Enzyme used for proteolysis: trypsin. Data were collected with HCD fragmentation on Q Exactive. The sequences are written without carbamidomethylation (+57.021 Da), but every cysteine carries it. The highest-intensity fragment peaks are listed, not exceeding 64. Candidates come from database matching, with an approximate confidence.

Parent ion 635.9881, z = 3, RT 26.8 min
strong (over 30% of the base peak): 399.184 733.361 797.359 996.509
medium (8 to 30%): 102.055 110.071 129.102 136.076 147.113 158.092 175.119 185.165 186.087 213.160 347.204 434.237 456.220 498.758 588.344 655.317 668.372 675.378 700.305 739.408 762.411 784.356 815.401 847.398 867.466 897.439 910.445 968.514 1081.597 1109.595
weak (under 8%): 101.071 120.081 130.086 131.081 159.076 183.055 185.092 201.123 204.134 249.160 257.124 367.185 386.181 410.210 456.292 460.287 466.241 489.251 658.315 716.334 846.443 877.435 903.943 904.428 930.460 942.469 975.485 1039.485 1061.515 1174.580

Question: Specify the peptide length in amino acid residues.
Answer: The peptide is 16 residues long.

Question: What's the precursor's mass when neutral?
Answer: Neutral mass: 1904.942 Da; formula: (m/z − 1.00728) × 3.

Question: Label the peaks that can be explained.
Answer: y6 797.359, y6-64 733.361, b9 996.509, y6^2 399.184, a2 185.165, y1 175.119, b6 668.372, y1-17 158.092, y14^2 847.398, b8 867.466, b9^2 498.758, b10 1109.595, y5 700.305, imm(Y) 136.076, b7 739.408, y14-64^2 815.401, a9 968.514, b2 213.160, a10 1081.597, b8^2 434.237, int SRPN(deam) 456.220, y7 910.445, imm(E) 102.055, imm(Q) 101.071, y6-64^2 367.185, y8 1039.485, b4 456.292, y7-64 846.443, y10-64 1174.580, int PS 185.092, y3 466.241, y8-64 975.485, y15^2 903.943, int LS 201.123

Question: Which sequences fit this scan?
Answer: VLSRPN(deam)AQELPSM(ox)YQR [98%]

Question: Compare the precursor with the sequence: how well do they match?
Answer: Calc. m/z 635.9878, error +0.5 ppm.

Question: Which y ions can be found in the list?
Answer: y1, y3, y5, y6, y7, y8, y14 and y15.

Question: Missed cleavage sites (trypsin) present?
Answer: No, none.

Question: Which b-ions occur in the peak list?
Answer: b2, b4, b6, b7, b8, b9 and b10.